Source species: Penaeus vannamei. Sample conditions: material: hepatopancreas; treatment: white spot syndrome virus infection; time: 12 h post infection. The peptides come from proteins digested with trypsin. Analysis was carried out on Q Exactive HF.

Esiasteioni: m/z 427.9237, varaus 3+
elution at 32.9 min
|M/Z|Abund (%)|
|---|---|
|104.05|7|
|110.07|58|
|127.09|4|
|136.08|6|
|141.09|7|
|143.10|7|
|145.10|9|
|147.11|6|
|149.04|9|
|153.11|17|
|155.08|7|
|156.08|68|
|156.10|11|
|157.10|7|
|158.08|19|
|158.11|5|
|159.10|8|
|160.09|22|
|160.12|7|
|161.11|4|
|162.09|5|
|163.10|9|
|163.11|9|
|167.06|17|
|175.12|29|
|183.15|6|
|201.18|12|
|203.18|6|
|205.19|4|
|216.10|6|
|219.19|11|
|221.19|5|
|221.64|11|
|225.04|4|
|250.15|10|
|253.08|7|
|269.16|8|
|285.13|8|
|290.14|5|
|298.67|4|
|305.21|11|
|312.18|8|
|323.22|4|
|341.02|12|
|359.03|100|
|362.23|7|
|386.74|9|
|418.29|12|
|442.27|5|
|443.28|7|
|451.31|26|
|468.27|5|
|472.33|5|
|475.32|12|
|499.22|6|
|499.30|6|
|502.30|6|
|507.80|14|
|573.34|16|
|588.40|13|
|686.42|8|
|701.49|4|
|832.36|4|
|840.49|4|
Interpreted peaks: H immonium 110.07 | y1 175.12 | b1(2+) 221.64 | b2(2+) 250.15 | y2 290.14 | b3(2+) 298.67 | b1 442.27 | y4 502.30 | y5 573.34 | y6 686.42 | y8 840.49
What it could be: {"[+304.2054]-HGPLALVDR": "confident"}
PTMs: an iTRAQ 8-plex tag on the N-terminus | Precursor mass error: -1.2 ppm | Intensity explained: 20% | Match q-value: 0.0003 | From protein: glutamine--fructose-6-phosphate transaminase (isomerizing) (C7M84_025573, A0A423TXW9) | Protein positions: 548-556 | Taxon: Penaeus vannamei | Precursor neutral mass: 1280.749 Da | Residues whose order the peaks leave open: L6-V7